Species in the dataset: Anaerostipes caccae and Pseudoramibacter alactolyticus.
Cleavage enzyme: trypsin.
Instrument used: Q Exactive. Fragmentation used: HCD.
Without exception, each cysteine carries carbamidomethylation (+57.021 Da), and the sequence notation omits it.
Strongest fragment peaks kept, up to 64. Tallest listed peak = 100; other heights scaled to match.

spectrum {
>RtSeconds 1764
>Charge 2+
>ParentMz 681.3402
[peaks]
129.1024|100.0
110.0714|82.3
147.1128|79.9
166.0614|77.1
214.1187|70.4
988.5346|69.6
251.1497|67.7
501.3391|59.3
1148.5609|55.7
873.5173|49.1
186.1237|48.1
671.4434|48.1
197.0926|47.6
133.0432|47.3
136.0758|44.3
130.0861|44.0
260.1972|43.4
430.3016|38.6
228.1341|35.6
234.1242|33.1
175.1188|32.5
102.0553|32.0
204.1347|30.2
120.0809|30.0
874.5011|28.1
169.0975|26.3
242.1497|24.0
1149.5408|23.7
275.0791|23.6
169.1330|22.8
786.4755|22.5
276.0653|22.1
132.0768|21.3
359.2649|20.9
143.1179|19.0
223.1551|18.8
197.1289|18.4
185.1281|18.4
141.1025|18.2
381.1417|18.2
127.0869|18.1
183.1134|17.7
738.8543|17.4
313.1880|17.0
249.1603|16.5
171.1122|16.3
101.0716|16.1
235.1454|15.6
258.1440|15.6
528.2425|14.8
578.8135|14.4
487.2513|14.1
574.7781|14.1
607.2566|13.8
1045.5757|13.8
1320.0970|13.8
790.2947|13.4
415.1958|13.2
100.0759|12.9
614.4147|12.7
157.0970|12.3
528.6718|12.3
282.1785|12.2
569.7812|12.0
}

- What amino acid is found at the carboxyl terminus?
  Lysine, written K.

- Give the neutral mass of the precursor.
  First m/z − 1.00728, then × 2: 1360.666 Da.

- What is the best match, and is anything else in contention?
  - VNCDSDGIAAVIK (confidence 0.99)

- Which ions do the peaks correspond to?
  y1 at 147.1128, y2 at 260.1972, y3 at 359.2649, y4 at 430.3016, y5 at 501.3391, y7 at 671.4434, y8 at 786.4755, y10 at 988.5346, y11 at 1148.5609, y11++ at 574.7781, b2 at 214.1187, y1-H2O at 129.1024, y1-NH3 at 130.0861, b2-NH3 at 197.0926, a2 at 186.1237, internal-GIA at 242.1497, internal-GIAA at 313.1880, C(cam) immonium at 133.0432

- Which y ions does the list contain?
  y1, y2, y3, y4, y5, y7, y8, y10 and y11.